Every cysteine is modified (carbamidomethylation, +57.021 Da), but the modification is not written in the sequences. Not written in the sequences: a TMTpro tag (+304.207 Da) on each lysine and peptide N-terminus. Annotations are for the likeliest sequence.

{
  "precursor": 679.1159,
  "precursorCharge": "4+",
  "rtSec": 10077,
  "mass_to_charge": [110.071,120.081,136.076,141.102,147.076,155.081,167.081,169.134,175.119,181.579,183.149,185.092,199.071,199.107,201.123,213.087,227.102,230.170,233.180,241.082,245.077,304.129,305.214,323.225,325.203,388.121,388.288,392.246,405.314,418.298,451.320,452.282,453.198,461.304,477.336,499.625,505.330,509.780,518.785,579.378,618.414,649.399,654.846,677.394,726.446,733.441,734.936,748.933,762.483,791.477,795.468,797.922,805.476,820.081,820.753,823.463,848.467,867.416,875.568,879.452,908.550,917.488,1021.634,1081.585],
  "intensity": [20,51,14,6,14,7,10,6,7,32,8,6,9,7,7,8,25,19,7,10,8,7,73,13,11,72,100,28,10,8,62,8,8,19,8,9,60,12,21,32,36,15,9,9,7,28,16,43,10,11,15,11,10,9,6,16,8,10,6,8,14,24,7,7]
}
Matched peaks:
cleaved tag 305.214
b2 505.330
imm F 120.081
b8-H3PO4++ 748.933
b3 618.414
y2 579.378
b4 733.441
b1 392.246
b6-H3PO4 917.488
y4-H3PO4 795.468
y1 147.076
y5-H3PO4 908.550
b8++ 797.922
b9-H3PO4++ 805.476
b5 848.467
a2 477.336
y6-H3PO4 1021.634
y3 726.446
Possible peptides: {"SILDDS[Phospho]FKLLS[Phospho]FKQ": "99%"}
Elemental formula: C100[13C]21H198N20[15N]6O38P2; Calculated monoisotopic mass: 2712.4362 Da; Mass error: -0.6 ppm; Matched intensity: 40%; Backbone bonds with an ion: 9 of 13; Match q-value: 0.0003; Protein: Hephaestin (HEPH, Q9BQS7); Observed mass: 2712.434 Da

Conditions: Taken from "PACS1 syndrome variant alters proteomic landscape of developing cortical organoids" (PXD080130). Taxon: Homo sapiens. Digest: trypsin. Data were collected with HCD fragmentation on Orbitrap Fusion Lumos.